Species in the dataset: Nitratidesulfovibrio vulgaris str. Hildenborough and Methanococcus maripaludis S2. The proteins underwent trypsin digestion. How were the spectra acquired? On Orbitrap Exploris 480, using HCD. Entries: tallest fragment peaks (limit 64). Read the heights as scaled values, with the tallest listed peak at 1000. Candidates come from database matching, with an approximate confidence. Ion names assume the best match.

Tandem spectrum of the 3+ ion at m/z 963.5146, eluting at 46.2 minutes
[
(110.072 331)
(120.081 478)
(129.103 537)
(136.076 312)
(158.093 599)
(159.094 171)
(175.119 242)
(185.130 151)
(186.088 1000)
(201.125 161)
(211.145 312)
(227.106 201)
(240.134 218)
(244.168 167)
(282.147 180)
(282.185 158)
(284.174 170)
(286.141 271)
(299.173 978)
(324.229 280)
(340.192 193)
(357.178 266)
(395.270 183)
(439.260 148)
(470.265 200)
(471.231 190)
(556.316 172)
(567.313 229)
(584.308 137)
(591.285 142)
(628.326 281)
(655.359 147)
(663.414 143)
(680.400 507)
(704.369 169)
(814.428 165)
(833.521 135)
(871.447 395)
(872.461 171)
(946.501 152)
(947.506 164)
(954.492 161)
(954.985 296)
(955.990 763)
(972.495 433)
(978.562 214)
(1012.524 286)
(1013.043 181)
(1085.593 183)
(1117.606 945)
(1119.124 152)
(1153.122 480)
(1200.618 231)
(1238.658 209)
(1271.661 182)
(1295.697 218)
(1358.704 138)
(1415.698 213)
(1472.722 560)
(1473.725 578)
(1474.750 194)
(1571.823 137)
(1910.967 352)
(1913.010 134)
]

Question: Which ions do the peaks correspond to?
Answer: 284.174: y2, 628.326: y5, 814.428: y7, 871.447: y8, 972.495: y9, 1085.593: y10, 1200.618: y11, 1271.661: y12, 1415.698: y14, 1472.722: y15, 1910.967: y19, 955.990: y19²⁺, 1012.524: y20²⁺, 1117.606: y22²⁺, 1153.122: y23²⁺, 1295.697: y26²⁺, 186.088: b2, 299.173: b3, 471.231: b5, 584.308: b6, 978.562: b10, 129.103: y1-H2O, 954.492: y9-H2O, 282.147: b3-NH3, 158.093: a2, 556.316: a6, 185.130: int AL, 211.145: int PL, 227.106: int PE, 282.185: int IAP, 286.141: int LN(+0.98)G, 324.229: int PLL, 357.178: int ALN(+0.98)G, 395.270: int IAPL, 439.260: int PELV, 663.414: int PLLPEL, 110.072: immonium H, 159.094: immonium W, 1473.725: y15 isotope

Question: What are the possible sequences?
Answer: NALN(+0.98)GIAPLLPELVGGSADLTGSVGTWHK [very likely]

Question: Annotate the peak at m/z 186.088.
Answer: m/z 186.088 represents b2, namely the first 2 residues (NA), charge 1+.

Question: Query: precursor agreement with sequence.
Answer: Theoretical m/z = 963.5099, thus error = +4.8 ppm.